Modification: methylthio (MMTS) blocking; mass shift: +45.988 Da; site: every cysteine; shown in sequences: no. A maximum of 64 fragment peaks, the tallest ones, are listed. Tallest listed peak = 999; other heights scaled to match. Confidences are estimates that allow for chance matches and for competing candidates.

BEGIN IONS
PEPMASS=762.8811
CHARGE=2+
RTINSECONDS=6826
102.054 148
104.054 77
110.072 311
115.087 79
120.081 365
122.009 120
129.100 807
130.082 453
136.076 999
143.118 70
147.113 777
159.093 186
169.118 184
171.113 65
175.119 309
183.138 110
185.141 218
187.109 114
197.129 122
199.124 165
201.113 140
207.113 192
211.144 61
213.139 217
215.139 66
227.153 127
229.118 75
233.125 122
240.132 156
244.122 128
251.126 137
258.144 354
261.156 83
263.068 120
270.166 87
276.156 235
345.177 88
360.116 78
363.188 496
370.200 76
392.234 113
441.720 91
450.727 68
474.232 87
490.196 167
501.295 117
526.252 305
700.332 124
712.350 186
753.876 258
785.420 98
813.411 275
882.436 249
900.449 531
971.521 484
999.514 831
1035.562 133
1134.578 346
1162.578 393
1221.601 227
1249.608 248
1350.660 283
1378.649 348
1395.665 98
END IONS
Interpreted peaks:
147.113: y1 +K
276.156: y2 +E
363.188: y3 +S
526.252: y4 +Y
712.350: y6 +SV
1035.562: y9 +PLI
490.196: b4
700.332: b6 +PL
813.411: b7 +I
900.449: b8 +S
450.727: b8^2+
999.514: b9 +V
1162.578: b10 +Y
1249.608: b11 +S
1378.649: b12 +E
258.144: y2-H2O
345.177: y3-H2O
882.436: b8-H2O
441.720: b8-H2O^2+
785.420: a7
971.521: a9
1134.578: a10
1350.660: a12
753.876: precursor-H2O^2+
187.109: internal SV
211.144: internal PL
102.054: Imm-E
136.076: Imm-Y
Rank 1: (+42.01)-ACARPLISVYSEK
Confidence: 99%
Not ruled out: none found
Mods: acetylation on the N-terminus | Elemental formula: C66H109N17O20S2 | Precursor error: +0.0 ppm | Share of listed intensity explained: 59% | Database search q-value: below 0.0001 | Measured neutral mass: 1523.748 Da | Order taken from the database: A1-R4, P5-L6

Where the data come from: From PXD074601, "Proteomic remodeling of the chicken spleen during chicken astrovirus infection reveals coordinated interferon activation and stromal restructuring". The sample was sourced from Gallus gallus. Recorded for this sample: strain: specific-pathogen-free White Leghorn; material: spleen; time: 4 days post-infection. Proteins were proteolysed with trypsin. Acquisition was done on Q Exactive.